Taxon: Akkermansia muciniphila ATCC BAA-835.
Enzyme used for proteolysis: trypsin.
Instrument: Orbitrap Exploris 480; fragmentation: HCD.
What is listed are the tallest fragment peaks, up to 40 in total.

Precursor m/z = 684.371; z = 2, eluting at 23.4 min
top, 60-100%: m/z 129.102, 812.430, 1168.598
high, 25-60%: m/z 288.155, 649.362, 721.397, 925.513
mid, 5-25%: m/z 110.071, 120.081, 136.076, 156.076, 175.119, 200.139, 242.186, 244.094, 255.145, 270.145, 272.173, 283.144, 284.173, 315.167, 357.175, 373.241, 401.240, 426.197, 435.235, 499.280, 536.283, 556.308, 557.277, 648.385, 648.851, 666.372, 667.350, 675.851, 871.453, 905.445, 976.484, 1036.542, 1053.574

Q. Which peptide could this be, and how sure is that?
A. AKDQLYLTYPR
How sure: secure

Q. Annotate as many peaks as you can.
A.
- 136.076: Y immonium
- 175.119: y1
- 200.139: b2
- 244.094: int DQ
- 255.145: y2-NH3
- 270.145: b5-NH3 2+
- 272.173: y2
- 315.167: b3
- 357.175: int DQL
- 426.197: b4-NH3
- 435.235: y3
- 536.283: y4
- 556.308: b5
- 648.851: y10 2+
- 649.362: y5
- 675.851: p-NH3 2+
- 812.430: y6
- 925.513: y7
- 1036.542: y8-NH3
- 1053.574: y8
- 1168.598: y9

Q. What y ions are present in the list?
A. y1, y2, y3, y4, y5, y6, y7, y8, y9 and y10.

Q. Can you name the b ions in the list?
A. b2, b3 and b5.

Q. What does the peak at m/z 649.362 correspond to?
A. The signal at m/z 649.362 corresponds to y5, namely the last 5 residues (LTYPR), charge 1+.